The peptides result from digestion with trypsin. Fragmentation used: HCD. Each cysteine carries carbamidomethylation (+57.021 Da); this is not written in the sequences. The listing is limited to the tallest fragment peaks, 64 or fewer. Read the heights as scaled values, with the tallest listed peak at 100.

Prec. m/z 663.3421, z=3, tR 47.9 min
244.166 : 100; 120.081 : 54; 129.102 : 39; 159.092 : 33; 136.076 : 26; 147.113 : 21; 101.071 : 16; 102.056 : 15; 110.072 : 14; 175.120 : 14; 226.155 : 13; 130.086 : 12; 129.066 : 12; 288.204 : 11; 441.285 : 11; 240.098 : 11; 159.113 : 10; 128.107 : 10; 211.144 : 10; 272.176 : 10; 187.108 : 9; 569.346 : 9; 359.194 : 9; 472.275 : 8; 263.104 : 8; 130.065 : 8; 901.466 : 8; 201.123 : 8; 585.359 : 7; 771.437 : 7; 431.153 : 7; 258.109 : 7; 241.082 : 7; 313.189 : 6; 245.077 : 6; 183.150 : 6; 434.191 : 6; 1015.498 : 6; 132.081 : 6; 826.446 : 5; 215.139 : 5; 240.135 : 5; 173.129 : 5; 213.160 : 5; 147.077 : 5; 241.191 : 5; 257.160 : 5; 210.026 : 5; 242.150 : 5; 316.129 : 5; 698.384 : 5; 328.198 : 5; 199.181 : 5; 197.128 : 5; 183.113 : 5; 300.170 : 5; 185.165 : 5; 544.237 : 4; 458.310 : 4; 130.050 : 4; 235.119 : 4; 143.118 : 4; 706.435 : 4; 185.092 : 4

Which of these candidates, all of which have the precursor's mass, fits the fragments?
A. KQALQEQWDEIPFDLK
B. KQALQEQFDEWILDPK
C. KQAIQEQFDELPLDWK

B, KQALQEQFDEWILDPK. Matching b and y ions: 7 for A, 13 for B and 9 for C.

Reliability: confident, 99%
Peak identities:
immonium Q 101.071
immonium E 102.056
b2-H2O++ 120.081
y1-H2O 129.102
y1-NH3 130.086
y1 147.113
immonium W 159.092
y2-H2O 226.155
internal-QE-H2O 240.098
b2-NH3 240.135
internal-LQ 242.150
y2 244.166
internal-DE 245.077
b2 257.160
internal-QE 258.109
internal-FD 263.104
internal-WI-CO 272.176
internal-WI 300.170
internal-QAL 313.189
internal-EW 316.129
b3 328.198
y3 359.194
internal-DEW 431.153
b4 441.285
y4 472.275
internal-DEWI 544.237
b5 569.346
y5 585.359
b6 698.384
y6 771.437
b7 826.446
y8 1015.498